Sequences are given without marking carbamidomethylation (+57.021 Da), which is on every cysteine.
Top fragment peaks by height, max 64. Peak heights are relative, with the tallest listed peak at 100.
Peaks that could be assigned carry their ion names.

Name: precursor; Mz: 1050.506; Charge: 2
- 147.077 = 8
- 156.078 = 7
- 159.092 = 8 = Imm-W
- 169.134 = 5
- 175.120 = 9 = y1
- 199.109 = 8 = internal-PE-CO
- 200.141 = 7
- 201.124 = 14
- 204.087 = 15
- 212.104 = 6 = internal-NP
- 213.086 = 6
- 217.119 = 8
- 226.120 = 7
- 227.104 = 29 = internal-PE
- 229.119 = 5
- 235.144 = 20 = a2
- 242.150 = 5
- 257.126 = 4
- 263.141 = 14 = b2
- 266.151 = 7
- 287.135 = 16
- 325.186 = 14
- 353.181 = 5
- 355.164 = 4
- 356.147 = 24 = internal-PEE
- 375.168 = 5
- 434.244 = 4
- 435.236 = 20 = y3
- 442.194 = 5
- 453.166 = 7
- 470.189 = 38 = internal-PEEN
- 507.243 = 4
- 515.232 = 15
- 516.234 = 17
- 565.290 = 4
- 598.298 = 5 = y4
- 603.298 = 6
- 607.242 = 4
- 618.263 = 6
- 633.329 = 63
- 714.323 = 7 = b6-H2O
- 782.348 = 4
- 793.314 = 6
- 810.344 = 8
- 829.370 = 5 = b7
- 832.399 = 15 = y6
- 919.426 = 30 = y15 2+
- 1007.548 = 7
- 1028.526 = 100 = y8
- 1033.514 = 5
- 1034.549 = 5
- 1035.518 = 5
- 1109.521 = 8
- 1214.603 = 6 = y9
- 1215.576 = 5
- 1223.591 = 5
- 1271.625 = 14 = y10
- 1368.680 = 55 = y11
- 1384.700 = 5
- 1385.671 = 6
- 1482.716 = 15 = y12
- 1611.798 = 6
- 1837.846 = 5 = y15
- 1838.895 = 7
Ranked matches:
- VYPEENPGWPVSFYPYR: very strong, 99%
PTMs: none; Matched intensity: 54%; Bonds covered: 10 of 16; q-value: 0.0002; Protein match: Sodium/potassium-transporting ATPase subunit beta (NEMVEDRAFT_v1g237547, A7SVE8); Taxon: Nematostella vectensis; Observed mass: 2098.997 Da

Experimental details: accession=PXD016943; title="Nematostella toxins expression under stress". The sample originates from Nematostella vectensis. Recorded for this sample: material: whole polyps (3 females pooled); strain: North Carolina population; treatment: control (20 °C, normal conditions). Protein digestion was performed with trypsin. These are HCD spectra acquired on Q Exactive.